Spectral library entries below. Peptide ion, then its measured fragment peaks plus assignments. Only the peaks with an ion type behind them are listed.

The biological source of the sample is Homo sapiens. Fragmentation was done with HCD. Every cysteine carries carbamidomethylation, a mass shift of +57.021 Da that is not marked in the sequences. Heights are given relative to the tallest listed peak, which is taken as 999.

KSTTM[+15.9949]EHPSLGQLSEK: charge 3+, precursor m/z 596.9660
110.073 210 immonium H
129.103 999 y1-H2O
130.088 141 y1-NH3
147.114 294 y1
157.098 82 internal-PS-CO
171.114 36 internal-LG
185.093 118 internal-PS
198.125 43 b2-H2O
199.110 48 b2-NH3
201.125 50 internal-SL
216.135 40 b2
258.146 149 y2-H2O
276.158 131 y2
363.190 288 y3
416.190 98 b7^2
476.273 97 y4
479.768 778 y9^2
483.259 34 internal-PSLGQ
548.296 42 y10^2
565.268 33 b5
575.636 399 parent-CH4SO^3
587.311 44 y5-NH3
590.967 337 parent-H2O^3
591.296 980 parent-NH3^3
593.289 43 b11^2
648.803 85 b12-NH3^2
657.316 201 b12^2
661.355 300 y6
686.342 36 y12^2
694.314 46 b6
713.853 38 b13^2
736.861 163 y13^2
748.370 43 b14-H2O^2
755.383 151 y14-CH4SO^2
757.378 98 b14^2
767.376 209 b7-CH4SO
774.444 289 y7
778.380 40 y14-H2O^2
787.387 246 y14^2
798.900 423 y15-CH4SO^2
812.894 91 b15-H2O^2
814.352 40 b7-NH3
821.897 183 b15^2
822.398 259 y15-NH3^2
830.902 843 y15^2
861.468 387 y8
958.526 913 y9
1095.592 38 y10
Posterior probability: 99%

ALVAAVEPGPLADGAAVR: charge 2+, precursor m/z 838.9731
143.118 40 internal-VA-CO
155.082 25 internal-PG
157.134 70 a2
171.113 81 internal-VA
175.120 97 y1
183.149 23 internal-PL-CO
185.128 146 b2
211.144 27 internal-PL
213.160 22 internal-LV
229.119 18 internal-VE
242.150 162 internal-VAA
268.166 36 internal-GPL
274.188 16 y2
284.124 30 internal-EPG
284.198 178 b3
300.155 23 internal-AVE
327.238 31 a4
339.204 24 internal-GPLA
341.219 26 internal-VAAV
355.235 144 b4
371.194 30 internal-AAVE
398.278 125 a5
426.272 278 b5
473.285 334 y5
497.347 19 a6
512.282 72 y11^2
525.340 31 b6
588.310 25 y6
869.491 62 y9
926.511 85 y10
1023.560 999 y11
1134.584 75 y12-H2O
1152.601 105 y12
1251.680 101 y13
1322.717 25 y14
Posterior probability: 99%

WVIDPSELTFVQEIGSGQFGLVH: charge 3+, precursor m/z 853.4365
110.072 63 immonium H
120.081 334 immonium F
156.077 295 y1
159.092 78 immonium W
197.129 47 internal-LT-H2O
215.139 37 internal-LT
219.149 42 internal-FV-CO
228.135 126 internal-VQ
230.114 79 internal-QE-CO
237.134 32 y2-H2O
240.098 52 internal-QE-H2O
247.144 36 internal-FV
249.123 37 internal-TF
255.145 195 y2
258.109 270 internal-QE
258.161 433 a2
286.155 392 b2
296.124 31 internal-PSE-H2O
314.136 58 internal-PSE
318.182 40 internal-FGL
357.177 94 internal-VQE
368.231 74 y3
371.194 46 internal-QEI
375.202 45 internal-FVQ
399.239 68 b3
425.251 230 y4
427.218 91 internal-PSEL
504.248 45 internal-FVQE
507.771 44 y10^2
514.266 146 b4
528.266 65 internal-PSELT
572.323 210 y5
627.320 50 y12-H2O^2
675.335 67 internal-PSELTF
683.357 50 y6-NH3
700.376 49 y6
757.398 290 y7
809.389 37 b7-H2O
827.394 147 b7
844.430 245 y8
883.444 85 y9-H2O
901.453 999 y9
940.482 114 b8
996.526 37 y10-H2O
1014.537 327 y10
1023.514 219 b9-H2O
1041.527 146 b9
1125.569 57 y11-H2O
1143.582 162 y11
1170.592 71 b10-H2O
1188.594 219 b10
1254.623 106 y12-NH3
1287.662 96 b11
1370.706 35 y13
1544.753 66 b13
Posterior probability: 99%

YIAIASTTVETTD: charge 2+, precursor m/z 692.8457
134.045 62 y1
136.076 201 immonium Y
175.108 78 internal-TT-CO
185.092 58 internal-TT-H2O
185.129 37 internal-IA
203.103 283 internal-TT
217.082 123 y2-H2O
235.093 999 y2
249.160 903 a2
277.155 752 b2
318.130 94 y3-H2O
330.167 26 internal-TVE
336.140 312 y3
348.192 730 b3
431.217 79 internal-TTVE
433.282 149 a4
447.173 95 y4-H2O
461.278 208 b4
465.183 207 y4
504.320 63 a5
532.319 156 b5
564.250 70 y5
601.342 61 b6-H2O
619.346 78 b6
665.300 64 y6
683.834 76 parent-H2O^2
702.380 271 b7-H2O
720.400 31 b7
766.345 68 y7
803.439 117 b8-H2O
821.443 73 b8
835.379 31 y8-H2O
853.378 74 y8
902.500 160 b9-H2O
906.404 94 y9-H2O
920.504 72 b9
924.417 61 y9
1019.497 75 y10-H2O
1031.541 26 b10-H2O
1037.509 29 y10
1049.562 91 b10
1090.527 80 y11-H2O
1132.598 122 b11-H2O
1150.603 87 b11
Posterior probability: 99%